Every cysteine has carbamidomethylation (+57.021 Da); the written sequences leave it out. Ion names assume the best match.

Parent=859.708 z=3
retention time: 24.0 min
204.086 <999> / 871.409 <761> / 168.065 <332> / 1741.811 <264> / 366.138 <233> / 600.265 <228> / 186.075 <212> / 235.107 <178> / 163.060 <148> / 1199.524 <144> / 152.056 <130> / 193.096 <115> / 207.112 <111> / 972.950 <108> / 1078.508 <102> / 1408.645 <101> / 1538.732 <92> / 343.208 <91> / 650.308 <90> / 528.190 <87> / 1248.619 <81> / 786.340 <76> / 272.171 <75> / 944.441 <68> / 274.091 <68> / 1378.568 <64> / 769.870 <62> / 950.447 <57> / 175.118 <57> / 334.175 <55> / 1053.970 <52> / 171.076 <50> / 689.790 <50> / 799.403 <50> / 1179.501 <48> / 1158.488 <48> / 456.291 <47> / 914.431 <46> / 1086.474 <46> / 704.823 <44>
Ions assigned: y1 +R at 175.118 | b2 +AY at 235.107 | b3 +V at 334.175 | a2 at 207.112 | oxonium HexNAc-2H2O at 168.065 | oxonium HexNAc-H2O at 186.075 | oxonium HexNAc at 204.086 | oxonium HexHexNAc at 366.138 | oxonium Hex2HexNAc at 528.190 | Y0++ at 769.870 | Y1++ at 871.409 | Y1+Fuc++ at 944.441 | Y2++ at 972.950 | Y3++ at 1053.970 | Y0 at 1538.732 | Y1 at 1741.811
Proposed peptide: AYVCGIQNSVSANR carrying about 1038 Da of N-glycan of unsettled composition
Assignment confidence: fairly confident, 90%
Observed mass: 2576.102 Da

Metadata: The protease used was trypsin. Dissociation method: HCD.